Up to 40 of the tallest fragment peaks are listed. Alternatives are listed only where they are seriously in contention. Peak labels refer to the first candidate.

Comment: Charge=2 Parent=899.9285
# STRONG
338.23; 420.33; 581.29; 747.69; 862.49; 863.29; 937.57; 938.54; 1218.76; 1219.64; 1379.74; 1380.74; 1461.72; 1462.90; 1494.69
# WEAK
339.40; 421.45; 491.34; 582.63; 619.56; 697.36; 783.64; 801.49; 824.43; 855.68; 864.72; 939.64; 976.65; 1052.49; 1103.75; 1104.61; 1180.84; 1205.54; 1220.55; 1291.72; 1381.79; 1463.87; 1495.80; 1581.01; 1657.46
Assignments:
y2 +YR 338.23
y4 +QD 581.29
y6 +QD 824.43
y7 +L 937.57
y8 +D 1052.49
y11 +AQQ 1379.74
b1 +[iTRAQ8plex]-D 420.33
b2 +A 491.34
b3 +Q 619.56
b5 +QD 862.49
b7 +LQ 1103.75
b8 +D 1218.76
b10 +QD 1461.72
y10-NH3 1291.72
b1 13C 421.45
y7 13C 938.54
b8 13C 1219.64
y11 13C 1380.74
b10 13C 1462.90
Call: [iTRAQ8plex]-DAQQDLQDQDYR (near certain, 99%)
Formula: C67[13C]7H115N22[15N]O29; Theoretical neutral mass: 1797.8436 Da; Precursor error: -0.7 ppm; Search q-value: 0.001; Stretches of unproven order: Q9-D10, Y11-R12

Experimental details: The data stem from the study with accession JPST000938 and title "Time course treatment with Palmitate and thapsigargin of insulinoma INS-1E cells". The sample was sourced from Rattus rattus. The sample: material: INS-1E insulinoma cells; strain: INS-1E. Digestion protease: trypsin. Mass spectrometer: LTQ Orbitrap Velos. Fragmentation method: CID. Low-resolution MS/MS; allow 0.5 m/z on fragment masses.